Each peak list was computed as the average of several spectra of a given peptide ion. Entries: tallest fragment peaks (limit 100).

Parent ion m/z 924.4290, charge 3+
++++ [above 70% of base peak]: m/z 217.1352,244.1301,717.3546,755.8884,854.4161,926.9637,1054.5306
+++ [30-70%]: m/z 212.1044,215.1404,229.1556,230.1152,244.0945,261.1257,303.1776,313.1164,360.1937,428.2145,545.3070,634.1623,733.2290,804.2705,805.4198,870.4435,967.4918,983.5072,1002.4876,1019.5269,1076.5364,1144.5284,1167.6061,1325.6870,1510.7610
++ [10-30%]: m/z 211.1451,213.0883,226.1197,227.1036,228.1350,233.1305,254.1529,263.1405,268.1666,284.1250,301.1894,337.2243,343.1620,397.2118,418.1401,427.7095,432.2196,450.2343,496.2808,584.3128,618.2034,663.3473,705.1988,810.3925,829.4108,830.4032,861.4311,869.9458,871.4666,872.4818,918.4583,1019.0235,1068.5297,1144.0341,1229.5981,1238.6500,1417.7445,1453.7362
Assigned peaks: 303.1776 is y2; 432.2196 is y3; 545.3070 is y4; 717.3546 is y6; 854.4161 is y7; 427.7095 is y7^2+; 967.4918 is y8; 1054.5306 is y9; 1167.6061 is y10; 584.3128 is y10^2+; 1238.6500 is y11; 1325.6870 is y12; 663.3473 is y12^2+; 1453.7362 is y13; 1510.7610 is y14; 755.8884 is y14^2+; 805.4198 is y15^2+; 869.9458 is y16^2+; 926.9637 is y17^2+; 983.5072 is y18^2+; 1019.0235 is y19^2+; 1076.5364 is y20^2+; 418.1401 is b4; 861.4311 is y16-NH3^2+; 228.1350 is int LN; 244.0945 is int NE; 343.1620 is int NEV; 428.2145 is int ALNE; 870.4435 is y16^2+ M+1; 1019.5269 is y19^2+ M+1
Peptide: DCQAVCDALNEVGQSALSLHGDLEQR
ID confidence: 98%
Modifications: none; Elemental formula: C112H183N35O43S2; Explained intensity: 52%; Backbone bonds with an ion: 19 of 25; Protein: ATP-dependent RNA helicase DbpA (dbpA, P21693); Protein positions: 253-278; Taxon: Escherichia coli; Order not shown by the fragments: D1-A4, V5-C6, G21-D22, Q25-R26

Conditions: The specimen is from Escherichia coli. The experiment used HCD for fragmentation.